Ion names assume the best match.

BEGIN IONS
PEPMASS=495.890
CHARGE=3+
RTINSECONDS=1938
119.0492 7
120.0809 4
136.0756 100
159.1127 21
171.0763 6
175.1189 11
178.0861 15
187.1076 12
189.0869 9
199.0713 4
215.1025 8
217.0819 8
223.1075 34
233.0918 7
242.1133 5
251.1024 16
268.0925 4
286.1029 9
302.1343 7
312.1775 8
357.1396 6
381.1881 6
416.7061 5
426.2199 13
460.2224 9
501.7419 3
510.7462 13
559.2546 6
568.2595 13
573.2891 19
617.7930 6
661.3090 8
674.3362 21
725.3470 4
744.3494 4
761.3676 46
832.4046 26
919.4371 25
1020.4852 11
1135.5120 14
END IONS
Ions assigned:
m/z 120.0809: imm. F
m/z 136.0756: imm. Y
m/z 159.1127: internal-SV-CO
m/z 171.0763: internal-TS-H2O
m/z 175.1189: y1
m/z 187.1076: internal-SV
m/z 189.0869: internal-TS
m/z 199.0713: internal-DT-H2O
m/z 215.1025: internal-VD
m/z 217.0819: internal-DT
m/z 223.1075: a2
m/z 233.0918: b2-H2O
m/z 251.1024: b2
m/z 302.1343: internal-SVD
m/z 312.1775: y2
m/z 381.1881: y6^2
m/z 416.7061: y7^2
m/z 426.2199: y3
m/z 460.2224: y8^2
m/z 501.7419: y9-H2O^2
m/z 510.7462: y9^2
m/z 559.2546: y10-H2O^2
m/z 568.2595: y10^2
m/z 573.2891: y4
m/z 617.7930: y11^2
m/z 661.3090: y12^2
m/z 674.3362: y5
m/z 761.3676: y6
m/z 832.4046: y7
m/z 919.4371: y8
m/z 1020.4852: y9
m/z 1135.5120: y10
Possible identities:
1. YSVDTSASTFNHR with an M+1 precursor: 90%
Cleavages seen: 12 of 12
Protein: Sex comb on midleg-like protein 4 (SCML4, Q8N228)
Residues: 246-258
Taxon: Homo sapiens
Precursor neutral mass: 1484.648 Da (M+1 peak)

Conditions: The sample material stems from Homo sapiens. The digest was prepared with trypsin. Precursor fragmentation: HCD.